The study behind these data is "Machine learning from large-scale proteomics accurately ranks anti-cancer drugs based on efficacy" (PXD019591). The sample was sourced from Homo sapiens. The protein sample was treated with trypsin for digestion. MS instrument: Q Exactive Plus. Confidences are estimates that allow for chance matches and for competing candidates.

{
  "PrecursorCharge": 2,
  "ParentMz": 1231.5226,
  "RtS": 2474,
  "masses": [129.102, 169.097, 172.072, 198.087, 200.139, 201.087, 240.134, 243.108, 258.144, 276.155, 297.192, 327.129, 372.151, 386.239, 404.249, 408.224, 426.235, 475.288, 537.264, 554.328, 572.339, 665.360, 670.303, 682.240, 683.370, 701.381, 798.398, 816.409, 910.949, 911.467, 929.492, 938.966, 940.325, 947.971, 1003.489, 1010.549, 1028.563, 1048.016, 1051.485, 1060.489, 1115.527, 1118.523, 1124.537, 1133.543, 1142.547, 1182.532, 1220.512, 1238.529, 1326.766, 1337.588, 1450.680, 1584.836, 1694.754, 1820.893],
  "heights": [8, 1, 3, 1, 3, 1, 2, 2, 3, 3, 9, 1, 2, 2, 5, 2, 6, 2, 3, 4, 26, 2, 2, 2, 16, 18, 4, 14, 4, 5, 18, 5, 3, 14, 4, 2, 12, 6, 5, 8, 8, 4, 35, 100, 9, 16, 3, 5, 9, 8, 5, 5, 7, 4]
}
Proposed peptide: GNAEGS[Phospho]S[Phospho]DEEGKLVIDEPAKEK 99%
Elemental formula: C95H158N26O46P2 | Theoretical neutral mass: 2461.0299 Da | Mass error: +0.3 ppm | Explained intensity: 42% | Bonds covered: 13 of 21 | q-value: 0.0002 | Organism: Homo sapiens | Precursor neutral mass: 2461.031 Da | Residues whose order the peaks leave open: G1-N2, G5-D8, G11-L13, E21-K22
What each peak is:
y2+: 276.155
y3+: 404.249
y4+: 475.288
y5+: 572.339
y6+: 701.381
y7+: 816.409
y8+: 929.492
y9+: 1028.563
y12+: 1326.766
y14+: 1584.836
b2+: 172.072
b3+: 243.108
b4+: 372.151
y1-H2O+: 129.102
y2-H2O+: 258.144
y3-H2O+: 386.239
y5-H2O+: 554.328
y6-H2O+: 683.370
y7-H2O+: 798.398
y9-H2O+: 1010.549
parent-H3PO4++: 1182.532
PAK internal: 297.192
EPAK internal: 426.235